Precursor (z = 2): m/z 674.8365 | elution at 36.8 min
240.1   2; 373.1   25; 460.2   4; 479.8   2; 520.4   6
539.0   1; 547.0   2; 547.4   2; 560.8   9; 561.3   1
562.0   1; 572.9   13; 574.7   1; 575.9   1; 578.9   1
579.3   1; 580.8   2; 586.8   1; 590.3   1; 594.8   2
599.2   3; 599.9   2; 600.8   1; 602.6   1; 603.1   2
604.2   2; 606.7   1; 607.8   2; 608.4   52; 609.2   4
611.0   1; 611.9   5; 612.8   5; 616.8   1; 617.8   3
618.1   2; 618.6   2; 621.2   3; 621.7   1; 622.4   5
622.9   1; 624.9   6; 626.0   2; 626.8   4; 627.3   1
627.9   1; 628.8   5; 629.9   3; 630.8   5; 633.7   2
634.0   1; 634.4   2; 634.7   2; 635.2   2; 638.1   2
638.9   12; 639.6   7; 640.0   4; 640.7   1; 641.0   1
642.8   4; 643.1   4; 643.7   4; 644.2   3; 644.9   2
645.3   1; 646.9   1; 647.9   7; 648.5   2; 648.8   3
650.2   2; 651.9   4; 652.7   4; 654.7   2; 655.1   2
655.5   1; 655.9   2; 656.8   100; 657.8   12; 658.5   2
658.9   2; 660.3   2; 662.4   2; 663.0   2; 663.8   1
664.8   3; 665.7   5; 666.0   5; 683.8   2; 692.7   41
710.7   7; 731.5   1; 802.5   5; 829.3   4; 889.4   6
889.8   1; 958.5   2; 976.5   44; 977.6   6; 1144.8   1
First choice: [+304.2071]-SGAPNASSPAAD (99%)
Precursor error: -0.5 ppm
Matched intensity: 18%
Bonds covered: 4 of 11
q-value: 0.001
Protein: Single-stranded DNA-binding protein (KY5_2580, A0A291Q7S6)
Location: 123-134
Organism: Streptomyces formicae
Peptide ends: one end was not made by the enzyme
Peak labels:
373.1: y4
460.2: y5
520.4: b3
802.5: b6
829.3: y9
889.4: b7
976.5: b8
977.6: b8 M+1

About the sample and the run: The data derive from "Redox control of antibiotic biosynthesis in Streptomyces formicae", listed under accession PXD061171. The sample was prepared from Streptomyces formicae. Sample details: material: whole-cell biomass; medium: SFM agar; time: 5 days growth. Proteolytic enzyme: trypsin. Precursors were fragmented using CID; instrument: Orbitrap Eclipse. Fragment masses are of low resolution, good to about 0.5 m/z.